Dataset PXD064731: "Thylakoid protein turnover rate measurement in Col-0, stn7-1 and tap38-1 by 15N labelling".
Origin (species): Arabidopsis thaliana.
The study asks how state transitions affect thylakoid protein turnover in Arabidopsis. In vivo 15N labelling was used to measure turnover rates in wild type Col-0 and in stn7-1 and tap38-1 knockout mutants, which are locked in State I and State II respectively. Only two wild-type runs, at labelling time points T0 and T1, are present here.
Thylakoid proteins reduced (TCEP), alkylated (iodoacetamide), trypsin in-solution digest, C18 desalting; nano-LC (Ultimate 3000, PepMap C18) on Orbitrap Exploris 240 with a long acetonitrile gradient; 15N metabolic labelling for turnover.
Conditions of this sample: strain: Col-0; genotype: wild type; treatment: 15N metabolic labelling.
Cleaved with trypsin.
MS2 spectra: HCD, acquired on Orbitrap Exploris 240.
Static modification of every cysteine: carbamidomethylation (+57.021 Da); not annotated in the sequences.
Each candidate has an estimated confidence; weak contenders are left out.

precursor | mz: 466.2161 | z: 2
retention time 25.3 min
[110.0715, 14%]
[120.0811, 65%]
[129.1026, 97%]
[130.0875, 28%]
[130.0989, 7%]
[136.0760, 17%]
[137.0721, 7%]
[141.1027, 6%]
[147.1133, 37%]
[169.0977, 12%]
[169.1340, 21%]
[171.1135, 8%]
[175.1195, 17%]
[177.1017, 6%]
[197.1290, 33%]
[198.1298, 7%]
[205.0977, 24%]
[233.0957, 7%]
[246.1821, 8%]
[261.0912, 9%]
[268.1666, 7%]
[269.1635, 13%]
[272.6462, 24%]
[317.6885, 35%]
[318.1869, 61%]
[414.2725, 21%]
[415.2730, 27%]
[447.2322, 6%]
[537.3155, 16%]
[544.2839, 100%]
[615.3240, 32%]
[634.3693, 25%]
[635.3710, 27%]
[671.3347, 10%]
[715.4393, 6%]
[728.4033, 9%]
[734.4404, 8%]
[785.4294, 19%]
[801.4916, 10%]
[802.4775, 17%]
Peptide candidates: no peptide assigned
Observed mass: 930.418 Da